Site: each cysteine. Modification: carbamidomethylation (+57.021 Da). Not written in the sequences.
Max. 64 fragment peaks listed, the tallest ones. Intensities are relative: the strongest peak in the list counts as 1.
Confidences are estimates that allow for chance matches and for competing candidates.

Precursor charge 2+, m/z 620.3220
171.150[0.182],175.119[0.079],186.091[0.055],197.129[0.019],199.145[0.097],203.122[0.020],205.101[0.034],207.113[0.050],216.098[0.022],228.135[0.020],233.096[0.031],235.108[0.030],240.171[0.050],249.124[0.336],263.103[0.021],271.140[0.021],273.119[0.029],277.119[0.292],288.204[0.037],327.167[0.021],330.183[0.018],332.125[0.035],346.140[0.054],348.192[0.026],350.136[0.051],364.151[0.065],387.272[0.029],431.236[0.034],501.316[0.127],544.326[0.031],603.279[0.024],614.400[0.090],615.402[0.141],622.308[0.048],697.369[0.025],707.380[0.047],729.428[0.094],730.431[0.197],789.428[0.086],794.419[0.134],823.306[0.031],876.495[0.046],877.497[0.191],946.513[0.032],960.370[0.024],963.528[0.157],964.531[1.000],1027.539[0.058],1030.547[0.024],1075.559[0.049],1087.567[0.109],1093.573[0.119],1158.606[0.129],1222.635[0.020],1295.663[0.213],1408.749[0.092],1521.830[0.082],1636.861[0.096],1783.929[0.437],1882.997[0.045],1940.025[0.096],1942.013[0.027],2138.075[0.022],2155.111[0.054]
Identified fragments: y1 +R (175.119), y2 +L (288.204), y3 +V (387.272), y4 +N (501.316), y5 +I (614.400), y6 +D (729.428), y7 +F (876.495), y8 +S (963.528), b2 +FE (277.119), b3 +S (364.151), b3-H2O (346.140), a2 (249.124), int. SFD-H2O (332.125), int. SFD (350.136)
Best candidate: FESFDINVLR [very high]
Formula: C57H86N14O17
Precursor error: -0.1 ppm
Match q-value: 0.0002
Neutral mass: 1238.629 Da

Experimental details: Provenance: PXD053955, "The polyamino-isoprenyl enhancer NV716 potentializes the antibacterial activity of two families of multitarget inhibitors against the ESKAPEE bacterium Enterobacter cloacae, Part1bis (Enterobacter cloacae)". The analysed material came from Enterobacter cloacae. Experimental condition: strain: ATCC 23355; material: cell lysate; extract: streptavidin enrichment of click-labelled proteins. Protein cleavage by trypsin. The mass spectrometer used for acquisition was Q Exactive Plus. Fragment peaks have been charge-reduced to 1+ wherever their charge could be determined.